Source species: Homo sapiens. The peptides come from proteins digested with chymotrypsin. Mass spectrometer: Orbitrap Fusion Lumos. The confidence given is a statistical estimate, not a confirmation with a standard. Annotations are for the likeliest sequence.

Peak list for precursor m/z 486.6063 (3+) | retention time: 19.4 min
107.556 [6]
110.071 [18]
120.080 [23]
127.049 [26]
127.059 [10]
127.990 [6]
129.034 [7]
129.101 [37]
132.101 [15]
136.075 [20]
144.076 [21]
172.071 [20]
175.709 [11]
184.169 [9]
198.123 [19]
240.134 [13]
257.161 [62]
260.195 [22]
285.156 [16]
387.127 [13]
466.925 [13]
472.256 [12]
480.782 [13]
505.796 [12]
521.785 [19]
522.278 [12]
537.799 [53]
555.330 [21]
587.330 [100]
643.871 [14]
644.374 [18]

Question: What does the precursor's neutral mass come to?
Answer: 1456.797 Da, i.e. (m/z − 1.00728) × 3.

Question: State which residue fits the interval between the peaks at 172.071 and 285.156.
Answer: The residue matching the gap of 113.085 is leucine or isoleucine (L/I), residue mass 113.084.

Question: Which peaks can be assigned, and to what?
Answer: y1+ +L at 132.101; y2+ +K at 260.195; y7++ at 480.782; y8++ +N at 537.799; y9++ +V at 587.330; y10++ +L at 643.871; b2+ +GN at 172.071; b3+ +L at 285.156; y7-NH3++ at 472.256; y8-CH4SO++ at 505.796; y9-CH4SO++ at 555.330; a2+ at 144.076; a3+ at 257.161; Imm-H at 110.071; Imm-F at 120.080; y10++ iso1 at 644.374

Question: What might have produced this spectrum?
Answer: GNLVNFHRM(+15.99)IKL
Estimated confidence: 0.85
Next best: GNLVNFH(+15.99)RMIKL, probability 0.15
Localization is not certain.

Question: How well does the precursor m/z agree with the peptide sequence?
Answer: Theory gives m/z 486.6064; the error is then -0.1 ppm.